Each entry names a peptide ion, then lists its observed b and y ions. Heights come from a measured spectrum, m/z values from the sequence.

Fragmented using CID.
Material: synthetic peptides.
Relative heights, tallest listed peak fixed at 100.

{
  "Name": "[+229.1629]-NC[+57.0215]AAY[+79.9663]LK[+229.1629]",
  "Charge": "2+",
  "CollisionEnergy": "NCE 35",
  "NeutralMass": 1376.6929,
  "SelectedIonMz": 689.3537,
  "peakList": [[344.213, 54.0, "b1"], [376.276, 100.0, "y1"], [402.217, 4.0, "y4++"], [489.360, 43.0, "y2"], [504.244, 37.0, "b2"], [517.751, 6.0, "y6++"], [575.281, 43.0, "b3"], [646.318, 38.0, "b4"], [732.389, 23.0, "y3"], [803.427, 59.0, "y4"], [874.464, 45.0, "y5"], [889.348, 26.0, "b5"], [1002.432, 59.0, "b6"], [1034.494, 48.0, "y6"]]
}

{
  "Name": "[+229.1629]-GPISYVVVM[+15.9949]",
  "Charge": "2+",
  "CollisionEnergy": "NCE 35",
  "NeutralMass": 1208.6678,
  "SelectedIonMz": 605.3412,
  "peakList": [[265.122, 44.0, "y2"], [364.190, 21.0, "y3"], [463.258, 6.0, "y4"], [497.328, 4.0, "b3"], [584.361, 4.0, "b4"], [626.322, 2.0, "y5"], [713.354, 2.0, "y6"], [747.424, 9.0, "b5"], [846.492, 48.0, "b6"], [945.561, 100.0, "b7"], [1044.629, 68.0, "b8"]]
}

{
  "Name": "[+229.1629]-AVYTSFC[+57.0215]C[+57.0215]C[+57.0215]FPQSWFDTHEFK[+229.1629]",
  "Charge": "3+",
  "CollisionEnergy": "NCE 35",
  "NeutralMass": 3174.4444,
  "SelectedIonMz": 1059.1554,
  "peakList": [[301.207, 4.3, "b1"], [376.276, 50.7, "y1"], [395.226, 7.2, "y4++"], [400.276, 8.7, "b2"], [445.750, 13.0, "y5++"], [503.264, 5.8, "y6++"], [523.344, 44.9, "y2"], [563.339, 18.8, "b3"], [576.798, 10.1, "y7++"], [652.387, 42.0, "y3"], [664.387, 21.7, "b4"], [669.838, 8.7, "y8++"], [713.354, 20.3, "y9++"], [751.419, 26.1, "b5"], [777.383, 4.3, "y10++"], [789.446, 37.7, "y4"], [825.909, 100.0, "y11++"], [890.493, 52.2, "y5"], [898.487, 40.6, "b6"], [899.444, 34.8, "y12++"], [979.459, 13.0, "y13++"], [1005.520, 69.6, "y6"], [1139.490, 15.9, "y15++"], [1152.589, 65.2, "y7"], [1213.024, 8.7, "y16++"], [1218.548, 20.3, "b8"], [1256.540, 20.3, "y17++"], [1262.540, 27.5, "b18++"], [1307.064, 8.7, "y18++"], [1327.061, 34.8, "b19++"], [1338.668, 27.5, "y8"], [1378.579, 30.4, "b9"], [1388.595, 17.4, "y19++"], [1400.595, 24.6, "b20++"], [1425.700, 29.0, "y9"], [1438.129, 5.8, "y20++"], [1525.648, 82.6, "b10"], [1553.759, 5.8, "y10"], [1650.811, 43.5, "y11"], [1750.759, 8.7, "b12"], [1797.880, 2.9, "y12"], [1837.791, 5.8, "b13"]]
}

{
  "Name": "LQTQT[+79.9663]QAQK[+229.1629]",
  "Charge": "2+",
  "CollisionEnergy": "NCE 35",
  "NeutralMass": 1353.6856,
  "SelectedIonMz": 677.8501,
  "peakList": [[242.150, 13.0, "b2"], [343.198, 5.0, "b3"], [352.219, 5.0, "y4++"], [376.276, 100.0, "y1"], [442.726, 8.0, "y5++"], [471.256, 8.0, "b4"], [504.334, 74.0, "y2"], [506.755, 10.0, "y6++"], [557.279, 94.0, "y7++"], [575.371, 91.0, "y3"], [621.308, 17.0, "y8++"], [652.270, 10.0, "b5"], [703.430, 18.0, "y4"], [780.329, 18.0, "b6"], [851.366, 13.0, "b7"], [884.444, 27.0, "y5"], [979.424, 16.0, "b8"], [1012.503, 1.0, "y6"], [1113.550, 22.0, "y7"]]
}

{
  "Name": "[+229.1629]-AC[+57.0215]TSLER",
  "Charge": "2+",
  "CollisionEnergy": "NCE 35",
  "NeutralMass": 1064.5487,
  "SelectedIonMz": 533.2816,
  "peakList": [[175.119, 34.0, "y1"], [301.207, 9.0, "b1"], [303.166, 1.0, "y5++"], [304.162, 5.0, "y2"], [383.182, 1.0, "y6++"], [417.246, 4.0, "y3"], [461.238, 16.0, "b2"], [504.278, 15.0, "y4"], [562.286, 10.0, "b3"], [605.325, 9.0, "y5"], [649.318, 33.0, "b4"], [762.402, 47.0, "b5"], [765.356, 17.0, "y6"], [891.444, 100.0, "b6"]]
}

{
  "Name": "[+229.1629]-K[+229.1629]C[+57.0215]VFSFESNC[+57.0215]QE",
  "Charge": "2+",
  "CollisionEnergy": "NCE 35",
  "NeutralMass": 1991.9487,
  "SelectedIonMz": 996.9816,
  "peakList": [[436.150, 3.0, "y3"], [550.193, 2.0, "y4"], [587.428, 14.0, "b1"], [614.352, 11.0, "b6++"], [637.225, 4.0, "y5"], [678.873, 50.0, "b7++"], [722.389, 19.0, "b8++"], [747.459, 9.0, "b2"], [766.267, 5.0, "y6"], [779.410, 41.0, "b9++"], [846.527, 28.0, "b3"], [859.426, 42.0, "b10++"], [913.336, 4.0, "y7"], [923.455, 100.0, "b11++"], [1080.628, 15.0, "b5"], [1147.436, 3.0, "y9"], [1227.696, 15.0, "b6"], [1356.739, 32.0, "b7"], [1406.535, 2.0, "y11"], [1443.771, 9.0, "b8"], [1557.814, 12.0, "b9"], [1717.844, 3.0, "b10"]]
}

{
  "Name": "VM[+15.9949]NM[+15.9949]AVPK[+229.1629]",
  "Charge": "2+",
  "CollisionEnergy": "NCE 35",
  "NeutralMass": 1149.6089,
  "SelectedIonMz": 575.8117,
  "peakList": [[247.111, 1.0, "b2"], [361.154, 1.0, "b3"], [376.276, 6.0, "y1"], [452.760, 5.0, "y6++"], [473.328, 100.0, "y2"], [508.189, 4.0, "b4"], [526.278, 2.0, "y7++"], [579.227, 1.0, "b5"], [643.434, 7.0, "y4"], [678.295, 47.0, "b6"], [790.469, 1.0, "y5"], [904.512, 4.0, "y6"]]
}

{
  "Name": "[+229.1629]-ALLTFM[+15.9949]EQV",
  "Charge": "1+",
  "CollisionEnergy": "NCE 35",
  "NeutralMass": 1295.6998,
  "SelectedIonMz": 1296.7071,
  "peakList": [[414.291, 13.0, "b2"], [522.223, 2.0, "y4"], [527.375, 31.0, "b3"], [628.423, 39.0, "b4"], [669.291, 2.0, "y5"], [770.339, 3.0, "y6"], [775.492, 49.0, "b5"], [883.423, 3.0, "y7"], [922.527, 34.0, "b6"], [996.507, 8.0, "y8"], [1051.570, 63.0, "b7"], [1179.628, 100.0, "b8"]]
}

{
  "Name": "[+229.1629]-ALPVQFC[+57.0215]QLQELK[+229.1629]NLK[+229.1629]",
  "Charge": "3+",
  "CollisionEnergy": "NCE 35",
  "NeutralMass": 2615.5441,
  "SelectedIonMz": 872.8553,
  "peakList": [[301.207, 18.5, "b1"], [302.205, 2.2, "y3++"], [376.276, 27.2, "y1"], [414.291, 28.3, "b2"], [480.834, 3.3, "y4++"], [489.360, 14.1, "y2"], [511.344, 2.2, "b3"], [537.376, 12.0, "y5++"], [601.897, 10.9, "y6++"], [603.403, 13.0, "y3"], [610.413, 10.9, "b4"], [665.927, 2.2, "y7++"], [722.469, 10.9, "y8++"], [738.471, 26.1, "b5"], [786.498, 8.7, "y9++"], [885.540, 6.5, "b6"], [940.047, 19.6, "y11++"], [960.661, 12.0, "y4"], [1004.077, 14.1, "y12++"], [1007.582, 17.4, "b13++"], [1045.570, 6.5, "b7"], [1053.611, 5.4, "y13++"], [1064.603, 12.0, "b14++"], [1073.745, 7.6, "y5"], [1102.137, 100.0, "y14++"], [1121.145, 9.8, "b15++"], [1158.679, 20.7, "y15++"], [1173.629, 6.5, "b8"], [1202.787, 7.6, "y6"], [1286.713, 3.3, "b9"], [1330.846, 6.5, "y7"], [1414.771, 2.2, "b10"], [1443.930, 2.2, "y8"], [1543.814, 3.3, "b11"], [1571.989, 2.2, "y9"], [1656.898, 1.1, "b12"], [1732.019, 2.2, "y10"]]
}

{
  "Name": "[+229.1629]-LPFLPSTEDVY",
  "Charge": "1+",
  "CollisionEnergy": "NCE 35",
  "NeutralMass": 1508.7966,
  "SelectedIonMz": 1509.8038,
  "peakList": [[440.307, 1.0, "b2"], [587.375, 19.0, "b3"], [700.460, 69.0, "b4"], [810.352, 25.0, "y7"], [884.544, 5.0, "b6"], [923.436, 9.0, "y8"], [985.592, 7.0, "b7"], [1070.504, 2.0, "y9"], [1114.635, 15.0, "b8"], [1167.557, 44.0, "y10"], [1229.661, 100.0, "b9"], [1328.730, 54.0, "b10"]]
}

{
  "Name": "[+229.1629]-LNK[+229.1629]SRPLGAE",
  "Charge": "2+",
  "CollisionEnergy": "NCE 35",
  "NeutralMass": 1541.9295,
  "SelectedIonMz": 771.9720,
  "peakList": [[343.254, 15.0, "b1"], [389.203, 2.0, "y4"], [457.297, 12.0, "b2"], [486.256, 24.0, "y5"], [529.348, 91.0, "b5++"], [543.827, 7.0, "y8++"], [577.874, 11.0, "b6++"], [600.849, 18.0, "y9++"], [634.416, 40.0, "b7++"], [642.357, 24.0, "y6"], [662.927, 65.0, "b8++"], [698.445, 100.0, "b9++"], [729.389, 35.0, "y7"], [814.555, 20.0, "b3"], [901.587, 13.0, "b4"], [1057.688, 20.0, "b5"], [1086.647, 15.0, "y8"], [1200.690, 46.0, "y9"], [1267.825, 1.0, "b7"], [1324.847, 2.0, "b8"], [1395.884, 1.0, "b9"]]
}

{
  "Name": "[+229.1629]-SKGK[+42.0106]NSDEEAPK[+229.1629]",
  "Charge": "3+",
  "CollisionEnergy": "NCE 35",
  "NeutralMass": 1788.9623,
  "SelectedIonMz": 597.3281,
  "peakList": [[237.168, 5.0, "y2++"], [376.276, 29.0, "y1"], [393.737, 5.0, "b5++"], [437.253, 4.0, "b6++"], [445.297, 3.0, "b2"], [459.243, 5.0, "y6++"], [473.328, 97.0, "y2"], [494.767, 11.0, "b7++"], [502.319, 2.0, "b3"], [544.366, 19.0, "y3"], [559.780, 16.0, "y8++"], [623.809, 19.0, "b9++"], [644.833, 2.0, "y9++"], [659.328, 100.0, "b10++"], [672.424, 3.0, "b4"], [673.408, 14.0, "y4"], [786.467, 3.0, "b5"], [802.451, 6.0, "y5"], [873.499, 1.0, "b6"], [917.478, 2.0, "y6"], [1004.510, 2.0, "y7"]]
}

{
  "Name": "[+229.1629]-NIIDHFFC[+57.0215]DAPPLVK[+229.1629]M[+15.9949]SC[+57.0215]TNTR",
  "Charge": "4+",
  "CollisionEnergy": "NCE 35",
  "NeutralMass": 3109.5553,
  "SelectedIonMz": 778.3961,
  "peakList": [[344.213, 2.4, "b1"], [411.737, 65.9, "b5++"], [457.297, 4.9, "b2"], [485.271, 48.8, "b6++"], [550.295, 26.8, "y12+++"], [558.806, 19.5, "b7++"], [570.381, 9.8, "b3"], [621.810, 4.9, "y8++"], [638.821, 21.9, "b8++"], [651.288, 4.9, "y5"], [665.660, 4.9, "y15+++"], [671.344, 4.9, "y9++"], [685.408, 48.8, "b4"], [696.334, 65.9, "b9++"], [714.683, 7.3, "y16+++"], [727.886, 7.3, "y10++"], [731.853, 68.3, "b10++"], [738.320, 7.3, "y6"], [742.743, 26.8, "b15+++"], [809.392, 14.6, "y18+++"], [820.766, 7.3, "b17+++"], [822.467, 34.2, "b5"], [824.939, 100.0, "y12++"], [828.906, 19.5, "b12++"], [847.734, 2.4, "y19+++"], [860.458, 51.2, "y13++"], [874.109, 2.4, "b18+++"], [885.355, 9.8, "y7"], [917.971, 31.7, "y14++"], [923.124, 2.4, "y21+++"], [969.536, 7.3, "b6"], [979.488, 17.1, "b21+++"], [997.987, 61.0, "y15++"], [1071.521, 82.9, "y16++"], [1113.611, 4.9, "b15++"], [1145.055, 17.1, "y17++"], [1462.699, 4.9, "b10"]]
}

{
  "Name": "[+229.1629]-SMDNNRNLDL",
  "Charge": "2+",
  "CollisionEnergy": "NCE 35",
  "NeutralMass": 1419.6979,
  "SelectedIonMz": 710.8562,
  "peakList": [[317.202, 2.0, "b1"], [448.243, 3.0, "b2"], [474.256, 4.0, "y4"], [487.239, 1.0, "y8++"], [531.253, 9.0, "b7++"], [563.270, 25.0, "b3"], [587.795, 5.0, "b8++"], [630.357, 2.0, "y5"], [645.309, 100.0, "b9++"], [677.313, 11.0, "b4"], [744.400, 2.0, "y6"], [791.356, 2.0, "b5"], [858.443, 17.0, "y7"], [947.457, 1.0, "b6"], [973.470, 2.0, "y8"], [1104.510, 1.0, "y9"], [1174.584, 2.0, "b8"]]
}